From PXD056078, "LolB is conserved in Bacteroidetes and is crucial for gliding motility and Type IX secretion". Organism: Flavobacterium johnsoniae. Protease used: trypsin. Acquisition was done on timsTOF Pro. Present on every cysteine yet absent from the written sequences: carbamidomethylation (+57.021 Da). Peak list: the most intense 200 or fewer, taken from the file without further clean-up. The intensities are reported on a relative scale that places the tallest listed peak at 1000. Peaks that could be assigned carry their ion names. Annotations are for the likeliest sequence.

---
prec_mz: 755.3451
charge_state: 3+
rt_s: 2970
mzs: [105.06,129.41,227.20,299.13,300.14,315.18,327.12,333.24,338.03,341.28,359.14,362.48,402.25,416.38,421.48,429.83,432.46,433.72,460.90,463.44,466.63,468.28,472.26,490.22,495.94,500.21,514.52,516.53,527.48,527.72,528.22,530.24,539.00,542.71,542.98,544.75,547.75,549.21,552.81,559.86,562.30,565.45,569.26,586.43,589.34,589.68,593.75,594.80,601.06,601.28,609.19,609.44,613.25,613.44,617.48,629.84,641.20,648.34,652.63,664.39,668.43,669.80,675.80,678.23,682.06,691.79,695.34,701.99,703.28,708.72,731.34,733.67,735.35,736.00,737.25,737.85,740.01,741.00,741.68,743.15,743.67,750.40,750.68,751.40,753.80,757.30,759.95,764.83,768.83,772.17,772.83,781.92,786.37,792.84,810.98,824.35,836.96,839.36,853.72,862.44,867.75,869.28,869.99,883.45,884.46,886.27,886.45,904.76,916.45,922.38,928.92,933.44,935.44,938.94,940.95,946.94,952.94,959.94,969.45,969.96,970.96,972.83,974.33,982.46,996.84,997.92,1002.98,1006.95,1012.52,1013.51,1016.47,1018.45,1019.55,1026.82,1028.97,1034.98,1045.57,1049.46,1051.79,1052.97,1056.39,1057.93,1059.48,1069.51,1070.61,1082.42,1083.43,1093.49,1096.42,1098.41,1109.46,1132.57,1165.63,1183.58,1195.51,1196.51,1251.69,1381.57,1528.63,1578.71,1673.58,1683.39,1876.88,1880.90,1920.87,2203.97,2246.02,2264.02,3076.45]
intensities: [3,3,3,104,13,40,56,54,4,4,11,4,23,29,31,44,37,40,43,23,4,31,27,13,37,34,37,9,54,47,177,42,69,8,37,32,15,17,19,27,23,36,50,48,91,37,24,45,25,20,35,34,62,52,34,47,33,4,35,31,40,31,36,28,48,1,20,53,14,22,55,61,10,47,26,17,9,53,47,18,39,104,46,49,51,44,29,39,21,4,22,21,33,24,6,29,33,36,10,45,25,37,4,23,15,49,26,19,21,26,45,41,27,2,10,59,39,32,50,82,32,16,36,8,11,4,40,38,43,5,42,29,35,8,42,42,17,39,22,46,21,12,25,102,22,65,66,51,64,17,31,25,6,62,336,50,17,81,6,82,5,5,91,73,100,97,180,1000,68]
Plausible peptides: no confident match